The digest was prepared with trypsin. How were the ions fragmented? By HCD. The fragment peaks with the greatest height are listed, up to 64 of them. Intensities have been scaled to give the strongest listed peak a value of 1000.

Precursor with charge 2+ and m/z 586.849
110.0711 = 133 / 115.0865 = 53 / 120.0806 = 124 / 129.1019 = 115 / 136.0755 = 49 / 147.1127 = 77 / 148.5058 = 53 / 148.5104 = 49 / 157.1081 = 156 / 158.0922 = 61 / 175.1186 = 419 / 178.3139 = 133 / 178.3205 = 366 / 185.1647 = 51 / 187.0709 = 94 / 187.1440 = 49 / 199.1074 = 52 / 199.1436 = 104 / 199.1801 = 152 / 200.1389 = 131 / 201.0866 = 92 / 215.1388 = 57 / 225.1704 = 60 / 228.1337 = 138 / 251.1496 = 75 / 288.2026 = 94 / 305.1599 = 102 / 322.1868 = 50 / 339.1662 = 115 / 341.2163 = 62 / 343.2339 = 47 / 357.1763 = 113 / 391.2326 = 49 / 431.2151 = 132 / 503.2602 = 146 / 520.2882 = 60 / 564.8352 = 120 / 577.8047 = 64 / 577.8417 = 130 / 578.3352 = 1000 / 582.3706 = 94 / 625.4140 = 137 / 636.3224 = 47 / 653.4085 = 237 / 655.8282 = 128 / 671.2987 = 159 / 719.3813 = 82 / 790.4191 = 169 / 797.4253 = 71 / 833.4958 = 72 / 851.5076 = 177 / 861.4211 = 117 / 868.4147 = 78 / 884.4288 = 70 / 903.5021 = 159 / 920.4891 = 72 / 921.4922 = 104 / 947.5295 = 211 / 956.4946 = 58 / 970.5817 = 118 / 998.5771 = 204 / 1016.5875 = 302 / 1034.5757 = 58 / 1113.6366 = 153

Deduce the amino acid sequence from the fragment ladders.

In neutral form, the 2+ precursor at m/z 586.849 has a mass of 1171.683 Da.

The y ladder begins at 19.018 (water plus a proton) and is read from the C-terminus:
y1 175.1186: +156.1008 = R
y2 322.1868: +147.0682 = F
y4 520.2882: +198.1014 = a gap that may be P + T (this step gives no order)
y6 719.3813: +199.0931 = a gap that may be A + Q (this step gives no order)
y7 790.4191: +71.0378 = A
y8 903.5021: +113.0830 = L/I
y9 1016.5875: +113.0854 = L/I
From the last y ion to the whole peptide (MH+): 156.10 = R

b ions: N-terminus first, starting mass one proton (1.007):
b? 582.3706: +581.3633 = an unresolved gap
b? 653.4085: +71.0379 = A
b? 851.5076: +198.0991 = a gap that may be P + T (this step gives no order)
b? 998.5771: +147.0695 = F
Subtract the last b ion from the whole peptide (MH+, less water): 156.10 = R

Joining the ladders at b 582.3706 and y 719.3813: 128.05 = Q

From these steps alone: RLLAQA[198.0991]FR. I and L are not distinguished.

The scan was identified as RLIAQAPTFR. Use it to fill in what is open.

- PT: calculated 198.100, observed 198.0991
Total: 1171.683 Da calculated, 1171.683 Da from the precursor.

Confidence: secure
Matched peaks: 120.0806 = immonium F | 157.1081 = y_1-H2O+ | 158.0922 = y_1-NH3+ | 175.1186 = y_1+ | 199.1074 = internal-PT | 305.1599 = y_2-NH3+ | 322.1868 = y_2+ | 503.2602 = y_4-NH3+ | 520.2882 = y_4+ | 577.8417 = parent-H2O++ | 578.3352 = parent-NH3++ | 582.3706 = b_5+ | 625.4140 = a_6+ | 653.4085 = b_6+ | 719.3813 = y_6+ | 790.4191 = y_7+ | 833.4958 = b_8-H2O+ | 851.5076 = b_8+ | 903.5021 = y_8+ | 970.5817 = a_9+ | 998.5771 = b_9+ | 1016.5875 = y_9+